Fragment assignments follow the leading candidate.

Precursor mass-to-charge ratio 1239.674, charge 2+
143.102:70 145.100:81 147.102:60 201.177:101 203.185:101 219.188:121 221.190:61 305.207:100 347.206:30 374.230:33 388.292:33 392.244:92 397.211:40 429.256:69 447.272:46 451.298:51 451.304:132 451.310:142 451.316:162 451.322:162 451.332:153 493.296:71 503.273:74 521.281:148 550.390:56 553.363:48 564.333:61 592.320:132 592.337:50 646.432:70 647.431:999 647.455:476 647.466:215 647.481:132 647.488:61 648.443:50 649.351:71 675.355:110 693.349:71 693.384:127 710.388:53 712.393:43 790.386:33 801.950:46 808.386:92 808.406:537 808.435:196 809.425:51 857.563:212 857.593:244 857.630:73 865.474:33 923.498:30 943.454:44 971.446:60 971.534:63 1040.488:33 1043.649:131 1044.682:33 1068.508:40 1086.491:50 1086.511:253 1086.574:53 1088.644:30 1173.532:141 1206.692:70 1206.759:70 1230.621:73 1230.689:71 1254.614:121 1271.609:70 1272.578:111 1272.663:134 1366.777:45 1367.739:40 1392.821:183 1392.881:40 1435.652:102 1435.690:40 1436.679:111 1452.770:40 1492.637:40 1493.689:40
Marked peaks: [(451.32, "y1 +K[+304.2054]"), (550.39, "y2 +V"), (647.43, "y3 +P"), (857.56, "y5 +PI"), (1043.65, "y7 +GE"), (1206.69, "y8 +Y"), (1392.82, "y10 +SV"), (392.24, "b1 +[+304.2054]-S"), (521.28, "b2 +E"), (592.32, "b3 +A"), (693.38, "b4 +T"), (808.41, "b5 +N[+0.9840]"), (971.45, "b6 +Y"), (1086.49, "b7 +D"), (1173.53, "b8 +S"), (1272.58, "b9 +V"), (1435.65, "b10 +Y"), (503.27, "b2-H2O"), (675.36, "b4-H2O"), (790.39, "b5-H2O"), (493.30, "a2"), (564.33, "a3"), (1230.62, "p-H2O²⁺"), (397.21, "int GEPI")]
Top candidate: [+304.2054]-SEATN[+0.9840]YDSVYGEPIPVK[+304.2054]
Match probability: 0.99
Elemental formula: C97[13C]14H172N24[15N]2O37 | Calculated mass: 2477.2787 Da | Matched intensity: 43% | Backbone bonds with an ion: 14 of 16 | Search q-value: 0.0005 | Measured neutral mass: 2477.333 Da | Order taken from the database: G11-E12, P13-I14

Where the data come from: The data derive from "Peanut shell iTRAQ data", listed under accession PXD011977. The biological material was derived from Arachis hypogaea. Sample details: run type: fraction series; material: shell; extract: high-pH reversed-phase peptide fraction; itraq channels: mixed treatment conditions. Enzymatic digestion was performed using trypsin. Spectra from TripleTOF 5600.